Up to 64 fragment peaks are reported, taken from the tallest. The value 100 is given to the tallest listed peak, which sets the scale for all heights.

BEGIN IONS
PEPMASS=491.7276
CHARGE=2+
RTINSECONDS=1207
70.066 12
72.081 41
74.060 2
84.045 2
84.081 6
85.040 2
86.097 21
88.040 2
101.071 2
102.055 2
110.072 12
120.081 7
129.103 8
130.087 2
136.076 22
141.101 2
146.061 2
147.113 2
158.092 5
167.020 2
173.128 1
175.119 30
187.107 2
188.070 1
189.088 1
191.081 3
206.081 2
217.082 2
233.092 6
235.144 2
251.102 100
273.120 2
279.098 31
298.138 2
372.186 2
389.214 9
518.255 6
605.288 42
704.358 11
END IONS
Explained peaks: 175.119 y(1) +R, 389.214 y(3) +VD, 518.255 y(4) +E, 605.288 y(5) +S, 704.358 y(6) +V, 279.098 b(2) +DY, 158.092 y(1)-NH3, 273.120 y(2)-NH3, 372.186 y(3)-NH3, 88.040 a(1), 251.102 a(2), 187.107 internal VS, 189.088 internal SE-CO, 217.082 internal SE, 72.081 immonium V, 84.045 immonium E-H2O, 102.055 immonium E, 136.076 immonium Y
Peptide call: DYVSEVDR
How sure: 99%
Mods: none
Chemical formula: C41H63N11O17
Bonds covered: 5 of 7
Measured neutral mass: 981.441 Da
Residues the ladder does not order: D1-Y2, V6-D7

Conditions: The protease used was trypsin. MS instrument: Q Exactive.